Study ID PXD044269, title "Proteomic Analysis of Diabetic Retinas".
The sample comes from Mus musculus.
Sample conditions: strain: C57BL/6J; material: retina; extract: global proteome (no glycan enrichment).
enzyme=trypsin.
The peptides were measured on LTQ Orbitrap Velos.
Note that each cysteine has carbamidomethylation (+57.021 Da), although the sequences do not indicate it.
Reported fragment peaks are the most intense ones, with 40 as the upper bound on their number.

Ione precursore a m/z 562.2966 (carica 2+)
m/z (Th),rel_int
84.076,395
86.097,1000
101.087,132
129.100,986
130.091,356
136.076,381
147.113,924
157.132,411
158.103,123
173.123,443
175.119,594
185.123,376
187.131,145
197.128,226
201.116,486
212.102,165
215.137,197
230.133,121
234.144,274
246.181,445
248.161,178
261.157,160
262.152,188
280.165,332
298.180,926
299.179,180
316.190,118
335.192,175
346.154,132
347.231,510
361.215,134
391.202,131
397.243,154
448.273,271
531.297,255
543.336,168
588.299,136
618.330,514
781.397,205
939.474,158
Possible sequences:
1. LAGTYSGGNKR | 99%
Modified residues: none; Mass error: +0.4 ppm; Bond coverage: 5 of 10; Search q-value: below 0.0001; Protein match: Retinal-specific phospholipid-transporting ATPase ABCA4 (Abca4, O35600); Organism: Mus musculus; Neutral mass: 1122.579 Da; Order not shown by the fragments: L1-A2, G3-T4, G7-K10
Peak annotations: {"imm L/I": 86.097, "imm Y": 136.076, "a2": 157.132, "y1": 175.119, "y7 2+": 391.202, "y5": 531.297, "y6": 618.330, "y7": 781.397, "y9": 939.474}